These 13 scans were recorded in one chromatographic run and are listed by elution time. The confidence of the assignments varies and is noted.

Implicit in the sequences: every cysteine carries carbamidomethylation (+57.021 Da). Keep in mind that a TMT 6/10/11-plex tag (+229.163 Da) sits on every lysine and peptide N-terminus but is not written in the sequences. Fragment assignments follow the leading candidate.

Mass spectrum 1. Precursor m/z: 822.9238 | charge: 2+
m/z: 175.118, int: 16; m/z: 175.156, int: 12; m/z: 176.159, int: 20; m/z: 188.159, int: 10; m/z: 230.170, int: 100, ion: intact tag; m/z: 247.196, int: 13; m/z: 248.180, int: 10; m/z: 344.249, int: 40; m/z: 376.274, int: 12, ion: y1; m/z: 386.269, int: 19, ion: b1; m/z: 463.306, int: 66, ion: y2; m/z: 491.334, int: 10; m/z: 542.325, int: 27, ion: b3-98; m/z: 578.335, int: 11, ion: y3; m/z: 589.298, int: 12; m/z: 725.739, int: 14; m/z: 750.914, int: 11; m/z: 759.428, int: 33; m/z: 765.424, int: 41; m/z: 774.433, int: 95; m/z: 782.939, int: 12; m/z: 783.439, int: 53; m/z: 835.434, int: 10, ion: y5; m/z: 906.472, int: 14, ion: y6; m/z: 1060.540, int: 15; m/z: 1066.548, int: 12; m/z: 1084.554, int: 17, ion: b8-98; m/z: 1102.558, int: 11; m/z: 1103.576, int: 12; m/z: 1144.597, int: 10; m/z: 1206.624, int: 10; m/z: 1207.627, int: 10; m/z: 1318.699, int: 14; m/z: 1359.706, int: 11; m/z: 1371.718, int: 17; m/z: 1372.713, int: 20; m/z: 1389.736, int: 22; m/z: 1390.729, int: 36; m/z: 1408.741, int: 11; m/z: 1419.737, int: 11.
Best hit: RSS[Phospho]VAQEDSK
Conf.: weak, 60%
Runners-up: RS[Phospho]SVAQEDSK (very weak, 35%)
The doubt is over which residue is modified.

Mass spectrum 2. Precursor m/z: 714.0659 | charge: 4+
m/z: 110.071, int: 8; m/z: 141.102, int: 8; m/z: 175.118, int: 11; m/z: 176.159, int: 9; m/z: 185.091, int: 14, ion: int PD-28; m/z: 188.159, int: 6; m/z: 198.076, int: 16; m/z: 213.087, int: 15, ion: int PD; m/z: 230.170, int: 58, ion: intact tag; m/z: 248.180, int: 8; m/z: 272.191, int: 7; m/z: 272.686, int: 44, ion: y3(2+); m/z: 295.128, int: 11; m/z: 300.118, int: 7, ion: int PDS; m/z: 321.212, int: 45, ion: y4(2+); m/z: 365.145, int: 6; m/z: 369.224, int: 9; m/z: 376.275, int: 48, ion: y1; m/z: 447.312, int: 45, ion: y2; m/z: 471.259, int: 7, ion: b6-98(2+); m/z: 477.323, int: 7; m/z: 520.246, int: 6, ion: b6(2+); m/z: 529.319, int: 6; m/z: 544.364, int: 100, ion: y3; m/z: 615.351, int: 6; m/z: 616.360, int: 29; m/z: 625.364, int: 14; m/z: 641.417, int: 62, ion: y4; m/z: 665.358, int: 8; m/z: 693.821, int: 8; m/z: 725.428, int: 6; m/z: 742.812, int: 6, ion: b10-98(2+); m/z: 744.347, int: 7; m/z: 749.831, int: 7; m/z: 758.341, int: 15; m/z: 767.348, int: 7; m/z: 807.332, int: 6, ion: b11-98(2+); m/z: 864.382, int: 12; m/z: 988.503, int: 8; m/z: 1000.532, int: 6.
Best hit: RRQS[Phospho]SDS[Phospho]CSEEPDSTTPPAK
Conf.: very weak, 25%
Runners-up: RRQS[Phospho]SDSCS[Phospho]EEPDSTTPPAK (very weak, 20%); RRQSS[Phospho]DSCS[Phospho]EEPDSTTPPAK (very weak, 20%); RRQSS[Phospho]DS[Phospho]CSEEPDSTTPPAK (very weak, 15%)
The doubt is over which residue is modified.

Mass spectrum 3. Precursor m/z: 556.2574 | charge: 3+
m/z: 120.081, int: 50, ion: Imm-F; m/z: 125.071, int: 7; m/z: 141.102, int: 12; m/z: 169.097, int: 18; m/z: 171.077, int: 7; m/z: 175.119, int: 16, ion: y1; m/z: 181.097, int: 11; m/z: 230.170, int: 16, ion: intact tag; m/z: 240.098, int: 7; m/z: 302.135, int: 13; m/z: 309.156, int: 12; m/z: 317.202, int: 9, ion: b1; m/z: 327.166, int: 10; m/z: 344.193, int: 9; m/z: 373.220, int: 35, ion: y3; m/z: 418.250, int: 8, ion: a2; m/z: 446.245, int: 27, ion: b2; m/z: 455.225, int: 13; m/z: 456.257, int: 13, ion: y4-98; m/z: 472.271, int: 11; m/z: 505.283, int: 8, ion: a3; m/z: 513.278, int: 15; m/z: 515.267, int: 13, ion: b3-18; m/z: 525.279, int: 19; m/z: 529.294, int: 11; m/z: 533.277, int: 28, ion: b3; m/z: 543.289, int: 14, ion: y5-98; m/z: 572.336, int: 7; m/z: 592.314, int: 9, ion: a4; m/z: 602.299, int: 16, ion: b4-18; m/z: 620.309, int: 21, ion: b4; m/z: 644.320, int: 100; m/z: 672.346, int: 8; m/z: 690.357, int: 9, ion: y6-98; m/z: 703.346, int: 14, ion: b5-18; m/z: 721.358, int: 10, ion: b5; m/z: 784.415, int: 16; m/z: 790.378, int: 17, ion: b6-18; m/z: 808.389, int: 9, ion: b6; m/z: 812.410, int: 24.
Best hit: SESSTSAFST[Phospho]PTR
Conf.: strong, 95%
Mass error: +3.2 ppm
Order not shown by the fragments: A7-T10, P11-T12

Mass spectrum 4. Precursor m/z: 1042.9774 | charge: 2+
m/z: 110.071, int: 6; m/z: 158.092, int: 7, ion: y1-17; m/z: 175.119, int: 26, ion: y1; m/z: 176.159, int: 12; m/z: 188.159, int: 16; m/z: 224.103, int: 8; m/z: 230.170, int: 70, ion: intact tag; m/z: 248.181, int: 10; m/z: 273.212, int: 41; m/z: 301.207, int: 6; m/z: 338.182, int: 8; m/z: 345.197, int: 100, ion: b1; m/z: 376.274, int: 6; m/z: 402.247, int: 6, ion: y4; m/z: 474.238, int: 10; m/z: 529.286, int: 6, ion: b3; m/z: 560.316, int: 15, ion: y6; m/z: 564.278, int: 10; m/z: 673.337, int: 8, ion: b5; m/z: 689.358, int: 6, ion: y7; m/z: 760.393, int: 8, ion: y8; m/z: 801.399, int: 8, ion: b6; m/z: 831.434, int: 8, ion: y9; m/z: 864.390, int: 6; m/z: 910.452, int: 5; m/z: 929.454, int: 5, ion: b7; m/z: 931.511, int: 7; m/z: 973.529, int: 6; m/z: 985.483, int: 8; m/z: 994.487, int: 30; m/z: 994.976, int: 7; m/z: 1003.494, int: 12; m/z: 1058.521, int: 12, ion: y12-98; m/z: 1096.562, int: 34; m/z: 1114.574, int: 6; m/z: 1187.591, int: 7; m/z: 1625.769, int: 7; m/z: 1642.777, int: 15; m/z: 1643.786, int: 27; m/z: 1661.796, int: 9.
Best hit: DPSGSQQS[Phospho]ASAAEASGGLR
Conf.: weak, 50%
Runners-up: DPSGSQQSAS[Phospho]AAEASGGLR (weak, 50%)
The doubt is over which residue is modified.

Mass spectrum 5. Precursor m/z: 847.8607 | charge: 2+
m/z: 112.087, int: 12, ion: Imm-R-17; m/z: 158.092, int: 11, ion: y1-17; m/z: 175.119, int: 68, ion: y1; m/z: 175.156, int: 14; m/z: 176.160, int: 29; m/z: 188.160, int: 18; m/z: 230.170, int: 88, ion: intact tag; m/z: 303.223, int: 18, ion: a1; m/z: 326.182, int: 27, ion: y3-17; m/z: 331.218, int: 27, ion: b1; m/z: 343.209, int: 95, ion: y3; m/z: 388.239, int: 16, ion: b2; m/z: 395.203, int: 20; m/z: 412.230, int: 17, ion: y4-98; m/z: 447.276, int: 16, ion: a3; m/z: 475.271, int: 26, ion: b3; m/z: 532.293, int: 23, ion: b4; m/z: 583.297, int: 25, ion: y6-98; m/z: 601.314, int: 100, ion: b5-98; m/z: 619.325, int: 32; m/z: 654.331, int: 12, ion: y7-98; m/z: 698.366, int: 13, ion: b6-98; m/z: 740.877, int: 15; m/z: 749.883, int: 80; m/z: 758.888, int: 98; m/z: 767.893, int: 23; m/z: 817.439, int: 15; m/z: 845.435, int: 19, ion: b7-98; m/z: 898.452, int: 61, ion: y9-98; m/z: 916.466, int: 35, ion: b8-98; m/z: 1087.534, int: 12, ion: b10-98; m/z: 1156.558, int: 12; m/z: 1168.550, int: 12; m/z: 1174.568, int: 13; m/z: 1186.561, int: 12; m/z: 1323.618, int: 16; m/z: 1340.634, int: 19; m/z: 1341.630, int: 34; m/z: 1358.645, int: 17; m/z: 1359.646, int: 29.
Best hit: TGSGS[Phospho]PFAGNS[Phospho]PAR
Conf.: very strong, 99%
Mass error: +0.2 ppm
Order not shown by the fragments: S5-S11, P12-A13

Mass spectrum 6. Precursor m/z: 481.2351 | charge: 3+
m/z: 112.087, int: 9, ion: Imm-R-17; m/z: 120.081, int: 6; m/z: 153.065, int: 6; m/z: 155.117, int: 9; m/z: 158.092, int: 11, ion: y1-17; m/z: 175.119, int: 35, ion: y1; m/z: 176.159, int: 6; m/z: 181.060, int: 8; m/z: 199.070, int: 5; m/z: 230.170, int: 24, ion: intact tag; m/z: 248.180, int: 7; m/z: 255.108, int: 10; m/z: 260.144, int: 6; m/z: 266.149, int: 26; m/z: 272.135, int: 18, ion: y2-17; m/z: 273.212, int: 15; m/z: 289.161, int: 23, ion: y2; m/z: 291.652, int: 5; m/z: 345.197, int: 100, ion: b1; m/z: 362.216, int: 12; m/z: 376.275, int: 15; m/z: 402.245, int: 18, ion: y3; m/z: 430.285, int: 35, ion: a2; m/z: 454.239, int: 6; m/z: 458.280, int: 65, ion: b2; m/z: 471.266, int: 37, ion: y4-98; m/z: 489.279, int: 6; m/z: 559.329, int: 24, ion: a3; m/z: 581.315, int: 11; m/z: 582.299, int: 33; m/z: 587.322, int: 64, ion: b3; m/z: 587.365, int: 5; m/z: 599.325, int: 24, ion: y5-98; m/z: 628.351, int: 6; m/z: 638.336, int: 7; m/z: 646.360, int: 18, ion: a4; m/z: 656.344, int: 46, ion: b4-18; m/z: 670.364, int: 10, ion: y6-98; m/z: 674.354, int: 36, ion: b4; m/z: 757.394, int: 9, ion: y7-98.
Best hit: DLESAQS[Phospho]LNR
Conf.: very strong, 99%
Mass error: +1.5 ppm
Order not shown by the fragments: A5-S7

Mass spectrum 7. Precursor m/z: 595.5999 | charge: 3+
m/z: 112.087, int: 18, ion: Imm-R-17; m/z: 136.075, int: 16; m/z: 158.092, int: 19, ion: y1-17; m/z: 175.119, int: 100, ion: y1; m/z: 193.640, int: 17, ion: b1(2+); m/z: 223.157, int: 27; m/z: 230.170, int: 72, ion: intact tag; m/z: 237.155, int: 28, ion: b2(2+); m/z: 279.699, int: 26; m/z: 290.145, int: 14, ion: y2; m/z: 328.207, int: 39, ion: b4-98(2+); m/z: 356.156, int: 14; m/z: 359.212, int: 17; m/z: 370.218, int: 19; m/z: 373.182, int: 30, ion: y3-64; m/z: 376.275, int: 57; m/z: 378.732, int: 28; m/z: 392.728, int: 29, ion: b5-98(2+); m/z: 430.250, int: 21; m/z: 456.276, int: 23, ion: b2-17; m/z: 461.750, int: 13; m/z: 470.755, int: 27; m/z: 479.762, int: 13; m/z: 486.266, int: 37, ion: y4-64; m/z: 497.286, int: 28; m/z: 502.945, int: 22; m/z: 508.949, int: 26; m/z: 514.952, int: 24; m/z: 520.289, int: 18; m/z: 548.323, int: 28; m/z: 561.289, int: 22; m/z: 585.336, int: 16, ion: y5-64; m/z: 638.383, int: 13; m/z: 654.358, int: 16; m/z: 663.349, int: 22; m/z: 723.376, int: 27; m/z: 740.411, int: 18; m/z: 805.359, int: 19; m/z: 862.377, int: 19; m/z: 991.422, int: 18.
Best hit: RSLS[Phospho]ESS[Phospho]VIM[Oxidation]DR
Conf.: weak, 55%
Runners-up: RSLS[Phospho]ES[Phospho]SVIM[Oxidation]DR (weak, 45%)
The doubt is over which residue is modified.

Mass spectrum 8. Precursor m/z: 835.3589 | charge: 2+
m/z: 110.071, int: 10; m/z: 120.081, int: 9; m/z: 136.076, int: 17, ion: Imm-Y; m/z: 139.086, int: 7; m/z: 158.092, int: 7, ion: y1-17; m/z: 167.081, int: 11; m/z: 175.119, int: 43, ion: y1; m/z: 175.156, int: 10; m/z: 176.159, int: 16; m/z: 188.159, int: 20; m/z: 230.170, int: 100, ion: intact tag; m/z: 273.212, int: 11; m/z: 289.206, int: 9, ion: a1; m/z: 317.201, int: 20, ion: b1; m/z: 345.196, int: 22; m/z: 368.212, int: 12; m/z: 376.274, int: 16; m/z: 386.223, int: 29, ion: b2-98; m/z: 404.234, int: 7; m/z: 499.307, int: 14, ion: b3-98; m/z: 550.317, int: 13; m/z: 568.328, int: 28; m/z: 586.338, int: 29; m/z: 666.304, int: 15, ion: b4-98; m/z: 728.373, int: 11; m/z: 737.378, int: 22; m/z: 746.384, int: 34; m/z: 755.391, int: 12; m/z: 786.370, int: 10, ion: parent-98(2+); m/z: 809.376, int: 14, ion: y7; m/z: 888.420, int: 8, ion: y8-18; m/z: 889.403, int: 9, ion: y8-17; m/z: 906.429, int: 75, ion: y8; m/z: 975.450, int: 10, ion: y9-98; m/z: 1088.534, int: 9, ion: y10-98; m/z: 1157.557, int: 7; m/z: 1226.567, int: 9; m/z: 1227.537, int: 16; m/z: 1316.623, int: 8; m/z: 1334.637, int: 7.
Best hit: SS[Phospho]LS[Phospho]PPSSAYER
Conf.: strong, 95%
Mass error: +1.9 ppm
Order not shown by the fragments: S2-S4, P6-E11

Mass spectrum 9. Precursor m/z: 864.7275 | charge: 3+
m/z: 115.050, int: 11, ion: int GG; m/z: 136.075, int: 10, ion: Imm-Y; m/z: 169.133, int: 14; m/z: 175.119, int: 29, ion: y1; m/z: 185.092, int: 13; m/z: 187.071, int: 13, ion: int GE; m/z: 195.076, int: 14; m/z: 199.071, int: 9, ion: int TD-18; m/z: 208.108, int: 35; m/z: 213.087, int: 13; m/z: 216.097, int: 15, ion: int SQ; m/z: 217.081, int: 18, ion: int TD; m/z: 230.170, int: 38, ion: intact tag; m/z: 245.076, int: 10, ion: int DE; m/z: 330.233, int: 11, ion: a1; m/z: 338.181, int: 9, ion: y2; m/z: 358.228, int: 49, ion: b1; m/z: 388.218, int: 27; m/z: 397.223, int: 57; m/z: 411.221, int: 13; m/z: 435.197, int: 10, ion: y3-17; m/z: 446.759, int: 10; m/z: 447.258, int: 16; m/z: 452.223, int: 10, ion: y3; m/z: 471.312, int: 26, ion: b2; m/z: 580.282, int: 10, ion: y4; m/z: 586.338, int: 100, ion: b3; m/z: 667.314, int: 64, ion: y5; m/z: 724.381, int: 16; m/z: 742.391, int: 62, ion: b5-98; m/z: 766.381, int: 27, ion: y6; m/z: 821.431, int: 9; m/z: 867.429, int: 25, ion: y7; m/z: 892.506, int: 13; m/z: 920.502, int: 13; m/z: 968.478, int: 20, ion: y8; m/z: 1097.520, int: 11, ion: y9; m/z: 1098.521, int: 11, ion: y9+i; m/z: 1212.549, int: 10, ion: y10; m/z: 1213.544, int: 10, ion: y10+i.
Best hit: QIDSS[Phospho]PVGGETDETTVSQNYR
Conf.: moderate, 75%
Runners-up: QIDS[Phospho]SPVGGETDETTVSQNYR (very weak, 20%)
The doubt is over which residue is modified.

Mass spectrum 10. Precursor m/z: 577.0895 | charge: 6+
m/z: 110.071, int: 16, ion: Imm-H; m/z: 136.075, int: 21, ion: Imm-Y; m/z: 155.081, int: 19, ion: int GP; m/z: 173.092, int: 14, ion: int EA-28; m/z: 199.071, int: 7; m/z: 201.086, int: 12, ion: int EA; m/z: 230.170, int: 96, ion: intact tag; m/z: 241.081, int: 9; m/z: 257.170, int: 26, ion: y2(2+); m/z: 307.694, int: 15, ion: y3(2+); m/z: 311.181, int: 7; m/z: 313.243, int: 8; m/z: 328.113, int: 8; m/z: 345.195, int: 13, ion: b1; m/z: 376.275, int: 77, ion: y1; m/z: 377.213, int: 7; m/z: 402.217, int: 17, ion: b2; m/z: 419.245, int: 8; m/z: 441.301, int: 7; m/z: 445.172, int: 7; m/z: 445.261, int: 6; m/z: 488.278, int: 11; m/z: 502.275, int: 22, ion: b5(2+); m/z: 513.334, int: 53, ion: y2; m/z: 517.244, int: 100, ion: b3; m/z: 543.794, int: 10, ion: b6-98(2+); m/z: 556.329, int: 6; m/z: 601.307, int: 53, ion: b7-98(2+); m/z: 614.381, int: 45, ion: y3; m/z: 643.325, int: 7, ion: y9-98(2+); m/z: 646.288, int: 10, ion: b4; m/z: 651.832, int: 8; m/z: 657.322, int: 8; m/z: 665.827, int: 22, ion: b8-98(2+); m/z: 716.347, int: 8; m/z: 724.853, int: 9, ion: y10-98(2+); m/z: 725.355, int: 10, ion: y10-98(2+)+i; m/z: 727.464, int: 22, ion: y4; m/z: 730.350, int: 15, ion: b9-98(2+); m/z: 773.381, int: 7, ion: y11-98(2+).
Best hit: DGDEKT[Phospho]DEEAEGPYS[Phospho]DNEMLTHK
Conf.: very strong, 98%
Mass error: +0.2 ppm
Order not shown by the fragments: T6-M19

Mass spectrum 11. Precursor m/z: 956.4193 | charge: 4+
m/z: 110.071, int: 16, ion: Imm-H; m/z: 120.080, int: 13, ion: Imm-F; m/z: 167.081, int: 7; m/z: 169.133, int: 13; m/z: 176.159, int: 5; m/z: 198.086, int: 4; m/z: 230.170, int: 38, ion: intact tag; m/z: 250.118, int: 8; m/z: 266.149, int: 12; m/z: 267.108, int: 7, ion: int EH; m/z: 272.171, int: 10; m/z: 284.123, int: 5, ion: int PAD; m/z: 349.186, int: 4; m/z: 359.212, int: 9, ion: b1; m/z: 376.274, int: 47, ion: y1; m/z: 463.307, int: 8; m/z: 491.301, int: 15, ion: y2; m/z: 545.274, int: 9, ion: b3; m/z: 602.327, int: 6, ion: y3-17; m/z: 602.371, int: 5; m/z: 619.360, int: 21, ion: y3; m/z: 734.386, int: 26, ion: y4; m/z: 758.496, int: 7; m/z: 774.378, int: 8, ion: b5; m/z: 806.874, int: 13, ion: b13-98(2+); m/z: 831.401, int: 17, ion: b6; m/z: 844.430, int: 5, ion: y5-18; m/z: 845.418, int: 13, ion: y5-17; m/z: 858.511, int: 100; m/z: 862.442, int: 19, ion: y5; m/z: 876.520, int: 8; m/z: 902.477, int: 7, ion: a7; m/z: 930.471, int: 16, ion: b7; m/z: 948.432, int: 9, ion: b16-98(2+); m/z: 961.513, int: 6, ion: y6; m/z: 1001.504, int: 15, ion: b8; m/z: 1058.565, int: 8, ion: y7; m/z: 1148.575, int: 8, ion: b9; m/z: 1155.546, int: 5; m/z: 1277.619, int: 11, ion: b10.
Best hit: EGETQGVAFEHES[Phospho]PADFQNSQS[Phospho]PVQDQDK
Conf.: moderate, 80%
Runners-up: EGETQGVAFEHES[Phospho]PADFQNS[Phospho]QSPVQDQDK (very weak, 20%)
The doubt is over which residue is modified.

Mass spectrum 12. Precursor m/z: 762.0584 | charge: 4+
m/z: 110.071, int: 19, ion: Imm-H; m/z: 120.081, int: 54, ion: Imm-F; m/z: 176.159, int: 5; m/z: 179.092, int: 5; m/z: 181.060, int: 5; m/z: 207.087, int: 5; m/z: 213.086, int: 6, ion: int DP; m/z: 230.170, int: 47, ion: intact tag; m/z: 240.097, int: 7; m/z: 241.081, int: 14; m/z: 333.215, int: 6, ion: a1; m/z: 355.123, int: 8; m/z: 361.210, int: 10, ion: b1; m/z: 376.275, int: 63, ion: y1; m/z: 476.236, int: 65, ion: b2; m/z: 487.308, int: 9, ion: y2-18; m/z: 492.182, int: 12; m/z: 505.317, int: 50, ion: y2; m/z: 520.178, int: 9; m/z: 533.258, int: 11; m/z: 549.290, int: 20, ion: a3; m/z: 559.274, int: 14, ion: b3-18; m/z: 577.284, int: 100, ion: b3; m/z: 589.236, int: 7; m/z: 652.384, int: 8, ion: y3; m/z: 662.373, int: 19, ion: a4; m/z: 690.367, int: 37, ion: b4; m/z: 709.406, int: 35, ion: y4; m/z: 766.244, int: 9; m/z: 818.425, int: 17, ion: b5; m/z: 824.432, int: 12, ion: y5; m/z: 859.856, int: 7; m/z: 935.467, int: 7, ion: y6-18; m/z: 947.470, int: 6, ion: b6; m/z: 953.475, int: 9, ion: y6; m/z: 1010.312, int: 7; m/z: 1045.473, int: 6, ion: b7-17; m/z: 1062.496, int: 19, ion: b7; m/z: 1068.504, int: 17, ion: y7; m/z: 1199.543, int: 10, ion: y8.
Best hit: MDTIQEDPS[Phospho]TDS[Phospho]HMDEDGFEK
Conf.: weak, 40%
Runners-up: MDTIQEDPS[Phospho]T[Phospho]DSHMDEDGFEK (very weak, 30%); MDTIQEDPST[Phospho]DS[Phospho]HMDEDGFEK (very weak, 25%)
The doubt is over which residue is modified.

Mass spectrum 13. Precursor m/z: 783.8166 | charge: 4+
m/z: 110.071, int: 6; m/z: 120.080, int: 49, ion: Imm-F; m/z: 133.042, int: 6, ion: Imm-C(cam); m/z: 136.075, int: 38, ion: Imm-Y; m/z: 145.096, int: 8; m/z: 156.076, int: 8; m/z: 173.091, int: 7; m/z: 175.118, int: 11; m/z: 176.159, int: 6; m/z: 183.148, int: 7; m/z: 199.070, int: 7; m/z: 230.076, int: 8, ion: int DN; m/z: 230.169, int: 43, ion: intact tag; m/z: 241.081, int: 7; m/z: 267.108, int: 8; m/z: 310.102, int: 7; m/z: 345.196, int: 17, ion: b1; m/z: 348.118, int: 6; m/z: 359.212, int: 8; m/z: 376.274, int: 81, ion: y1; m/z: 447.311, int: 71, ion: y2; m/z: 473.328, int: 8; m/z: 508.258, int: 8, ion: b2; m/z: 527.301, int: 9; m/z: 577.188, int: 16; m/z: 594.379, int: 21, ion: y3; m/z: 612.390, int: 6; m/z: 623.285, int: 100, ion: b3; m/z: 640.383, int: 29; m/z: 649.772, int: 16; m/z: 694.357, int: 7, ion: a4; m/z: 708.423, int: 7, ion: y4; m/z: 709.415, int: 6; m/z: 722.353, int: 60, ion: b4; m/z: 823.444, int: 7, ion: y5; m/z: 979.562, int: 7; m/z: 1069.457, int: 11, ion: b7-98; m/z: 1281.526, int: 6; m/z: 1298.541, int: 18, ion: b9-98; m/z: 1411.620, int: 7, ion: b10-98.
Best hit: DYDVYS[Phospho]DNDICS[Phospho]QESEDNFAK
Conf.: weak, 50%
Runners-up: DYDVYS[Phospho]DNDICSQES[Phospho]EDNFAK (weak, 45%)
The doubt is over which residue is modified.

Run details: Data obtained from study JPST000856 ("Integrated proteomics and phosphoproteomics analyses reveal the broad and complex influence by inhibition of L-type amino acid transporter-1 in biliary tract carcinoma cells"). The sample was prepared from Homo sapiens. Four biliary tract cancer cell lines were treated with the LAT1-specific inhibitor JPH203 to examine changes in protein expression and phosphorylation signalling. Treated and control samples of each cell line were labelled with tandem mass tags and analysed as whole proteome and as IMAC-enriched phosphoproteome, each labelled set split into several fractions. Conditions of this sample: strain: KKU-213; material: biliary tract cancer cells; extract: IMAC phosphopeptide enrichment. Digest: trypsin. The instrument used was Q Exactive.